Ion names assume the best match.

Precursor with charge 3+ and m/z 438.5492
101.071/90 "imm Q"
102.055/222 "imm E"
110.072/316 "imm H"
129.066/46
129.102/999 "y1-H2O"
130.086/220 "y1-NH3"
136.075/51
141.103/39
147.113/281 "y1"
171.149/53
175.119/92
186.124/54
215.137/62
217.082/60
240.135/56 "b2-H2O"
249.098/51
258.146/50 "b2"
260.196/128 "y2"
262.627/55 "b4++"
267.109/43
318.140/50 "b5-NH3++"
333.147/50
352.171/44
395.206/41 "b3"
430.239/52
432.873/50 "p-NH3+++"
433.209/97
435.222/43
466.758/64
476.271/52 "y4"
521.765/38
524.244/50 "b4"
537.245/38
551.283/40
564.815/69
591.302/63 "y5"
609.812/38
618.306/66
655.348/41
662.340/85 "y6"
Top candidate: KEHEQADSEIK, 99%
Mods: none
Molecular formula: C54H88N16O22
Calculated monoisotopic mass: 1312.6259 Da
Mass error: -0.1 ppm
Bond coverage: 8 of 10
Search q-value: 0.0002
Source protein: Thyroid hormone receptor interactor 11 (Trip11, B2RY51)
Residues: 1383-1393
Organism: Mus musculus
Precursor neutral mass: 1312.626 Da

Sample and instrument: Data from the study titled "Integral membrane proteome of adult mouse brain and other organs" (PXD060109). The biological source of the sample is Mus musculus. Conditions of this sample: genotype: wild type; material: intestine; extract: integral membrane fraction (carbonate-extracted); time: adult. The digest was prepared with trypsin.